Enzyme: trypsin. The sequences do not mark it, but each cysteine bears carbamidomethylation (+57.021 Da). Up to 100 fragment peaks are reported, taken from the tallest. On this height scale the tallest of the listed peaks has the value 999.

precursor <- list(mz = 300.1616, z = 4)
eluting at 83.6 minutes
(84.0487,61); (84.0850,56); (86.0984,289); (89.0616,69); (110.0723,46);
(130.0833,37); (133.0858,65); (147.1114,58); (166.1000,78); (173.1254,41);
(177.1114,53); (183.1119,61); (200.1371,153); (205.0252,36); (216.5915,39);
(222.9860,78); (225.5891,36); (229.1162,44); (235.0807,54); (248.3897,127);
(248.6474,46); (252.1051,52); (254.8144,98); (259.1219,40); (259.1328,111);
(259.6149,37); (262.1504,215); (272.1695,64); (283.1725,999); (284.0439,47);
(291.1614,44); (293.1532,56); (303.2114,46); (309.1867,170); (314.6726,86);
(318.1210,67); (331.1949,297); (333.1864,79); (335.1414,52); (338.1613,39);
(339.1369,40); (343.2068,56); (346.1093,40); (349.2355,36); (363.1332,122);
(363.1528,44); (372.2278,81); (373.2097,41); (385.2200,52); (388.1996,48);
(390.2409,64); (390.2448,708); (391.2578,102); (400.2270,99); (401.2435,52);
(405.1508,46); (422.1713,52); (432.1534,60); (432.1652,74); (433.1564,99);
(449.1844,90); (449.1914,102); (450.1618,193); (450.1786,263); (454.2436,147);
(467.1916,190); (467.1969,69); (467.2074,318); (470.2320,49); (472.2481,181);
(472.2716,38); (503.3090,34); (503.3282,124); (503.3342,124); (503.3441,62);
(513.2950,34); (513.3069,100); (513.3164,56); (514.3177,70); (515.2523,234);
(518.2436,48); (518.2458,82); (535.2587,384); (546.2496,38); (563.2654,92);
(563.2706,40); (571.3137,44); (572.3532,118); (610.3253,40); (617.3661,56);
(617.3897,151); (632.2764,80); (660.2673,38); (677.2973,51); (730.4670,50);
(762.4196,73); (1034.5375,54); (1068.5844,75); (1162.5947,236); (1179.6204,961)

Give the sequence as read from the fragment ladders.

Precursor record: m/z 300.1616 | charge 4+ | neutral mass 1196.617 Da.

y fragments, read from the C-terminus, starting with one water and one proton (19.018):
y1 147.1114: +128.0936 = K
y2 303.2114: +156.1000 = R
y3 390.2448: +87.0334 = S
y4 503.3282: +113.0834 = L/I
y5 617.3661: +114.0379 = N
y6 730.4670: +113.1009 = L/I
y ion 1068.5844: +338.1174 = an unresolved gap
From the last y ion up to MH+: 129.04 = E

Together the steps give E(338.1174 Da)LNLSRK, with each open stretch written as its mass. Leu and Ile weigh the same, so both are written L.

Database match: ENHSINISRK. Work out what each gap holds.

The gap of 338.1174 is NHS, calculated 338.134.
The whole peptide comes to 1196.626 Da, against 1196.617 measured.

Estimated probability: 0.99
Matched peaks: immonium L/I 86.0984; immonium H 110.0723; y1-NH3 130.0833; y1 147.1114; b4-H2O²⁺ 225.5891; y2 303.2114; y5²⁺ 309.1867; b3-H2O 363.1332; y3-H2O 372.2278; y3-NH3 373.2097; y3 390.2448; b4-H2O 450.1786; y4 503.3282; b5-H2O 563.2654; y5 617.3661; b6-H2O 677.2973; y6 730.4670; y9 1068.5844